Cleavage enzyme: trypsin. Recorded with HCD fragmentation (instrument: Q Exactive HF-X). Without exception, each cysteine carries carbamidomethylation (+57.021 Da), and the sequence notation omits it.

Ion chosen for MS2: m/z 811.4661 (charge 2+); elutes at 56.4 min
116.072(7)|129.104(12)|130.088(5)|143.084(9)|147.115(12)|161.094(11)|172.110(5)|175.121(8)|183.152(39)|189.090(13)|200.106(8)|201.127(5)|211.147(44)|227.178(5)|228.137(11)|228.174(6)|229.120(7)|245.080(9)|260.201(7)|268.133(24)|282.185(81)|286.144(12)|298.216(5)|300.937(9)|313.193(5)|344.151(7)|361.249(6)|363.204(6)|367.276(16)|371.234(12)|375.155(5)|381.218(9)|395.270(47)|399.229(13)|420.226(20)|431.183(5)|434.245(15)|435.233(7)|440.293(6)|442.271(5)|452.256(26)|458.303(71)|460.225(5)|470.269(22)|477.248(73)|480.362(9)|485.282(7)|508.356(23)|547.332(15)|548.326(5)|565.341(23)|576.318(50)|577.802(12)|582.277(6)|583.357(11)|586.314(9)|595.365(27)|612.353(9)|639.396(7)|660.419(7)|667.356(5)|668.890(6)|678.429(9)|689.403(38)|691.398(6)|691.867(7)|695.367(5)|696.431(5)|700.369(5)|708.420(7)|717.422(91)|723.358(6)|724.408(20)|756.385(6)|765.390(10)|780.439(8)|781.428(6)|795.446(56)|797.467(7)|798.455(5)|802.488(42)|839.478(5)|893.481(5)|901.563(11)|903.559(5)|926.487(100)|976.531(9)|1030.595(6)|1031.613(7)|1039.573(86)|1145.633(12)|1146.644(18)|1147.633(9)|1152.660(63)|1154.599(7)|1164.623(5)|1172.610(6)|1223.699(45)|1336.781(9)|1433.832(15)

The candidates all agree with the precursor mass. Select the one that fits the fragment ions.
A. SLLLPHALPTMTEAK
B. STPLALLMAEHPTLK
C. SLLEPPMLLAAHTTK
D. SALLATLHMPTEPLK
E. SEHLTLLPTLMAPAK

B, which is STPLALLMAEHPTLK. Compare the matched b and y ions: 2 for A, 21 for B, 2 for C, 2 for D and 1 for E.

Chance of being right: 99%
Ion assignments:
y1-H2O	129.104
y1-NH3	130.088
y1	147.115
a2	161.094
internal PL-CO	183.152
b2	189.090
internal PL	211.147
internal LL	227.178
y2	260.201
b3-H2O	268.133
internal PLA	282.185
b3	286.144
internal LAL	298.216
y3	361.249
a4	371.234
b4-H2O	381.218
internal PLAL	395.270
b4	399.229
y4-H2O	440.293
a5	442.271
b5-H2O	452.256
y4	458.303
b5	470.269
internal PLALL	508.356
b6-H2O	565.341
b6	583.357
y5	595.365
y11 2+	612.353
internal PLALLM	639.396
y12 2+	668.890
b7-H2O	678.429
y13-H2O 2+	708.420
y13 2+	717.422
y6	724.408
y7	795.446
y8	926.487
y9	1039.573
y10	1152.660
b11	1164.623
y11	1223.699
y12	1336.781
y13	1433.832